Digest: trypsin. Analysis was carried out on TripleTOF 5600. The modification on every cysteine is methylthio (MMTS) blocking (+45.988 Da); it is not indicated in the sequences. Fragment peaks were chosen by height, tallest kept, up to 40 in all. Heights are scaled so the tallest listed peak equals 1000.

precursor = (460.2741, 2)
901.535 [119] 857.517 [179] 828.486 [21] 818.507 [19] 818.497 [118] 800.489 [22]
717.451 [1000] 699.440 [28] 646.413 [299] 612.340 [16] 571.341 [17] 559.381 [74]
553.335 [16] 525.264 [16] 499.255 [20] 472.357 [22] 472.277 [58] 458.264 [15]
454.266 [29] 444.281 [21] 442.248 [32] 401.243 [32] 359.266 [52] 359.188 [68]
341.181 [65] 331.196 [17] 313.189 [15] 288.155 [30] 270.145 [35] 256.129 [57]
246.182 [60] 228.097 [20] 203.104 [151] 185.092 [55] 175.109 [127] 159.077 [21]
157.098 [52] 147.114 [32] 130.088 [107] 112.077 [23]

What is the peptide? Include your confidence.
1. TTASSIIVK | confident

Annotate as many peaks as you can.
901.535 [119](?) 857.517 [179](?) 828.486 [21](?) 818.507 [19](?) 818.497 [118](y8) 800.489 [22](y8-H2O)
717.451 [1000](y7) 699.440 [28](y7-H2O) 646.413 [299](y6) 612.340 [16](?) 571.341 [17](?) 559.381 [74](y5)
553.335 [16](?) 525.264 [16](?) 499.255 [20](?) 472.357 [22](?) 472.277 [58](?) 458.264 [15](?)
454.266 [29](?) 444.281 [21](?) 442.248 [32](?) 401.243 [32](y8-NH3(2+)) 359.266 [52](y3) 359.188 [68](?)
341.181 [65](?) 331.196 [17](?) 313.189 [15](?) 288.155 [30](internal-SSI) 270.145 [35](internal-SSI-H2O) 256.129 [57](b3-H2O)
246.182 [60](y2) 228.097 [20](?) 203.104 [151](b2) 185.092 [55](b2-H2O) 175.109 [127](a2) 159.077 [21](internal-AS)
157.098 [52](?) 147.114 [32](y1) 130.088 [107](y1-NH3) 112.077 [23](?)

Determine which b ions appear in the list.
b2.

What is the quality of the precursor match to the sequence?
Referenced to the computed m/z of 460.2766, the error is -5.4 ppm.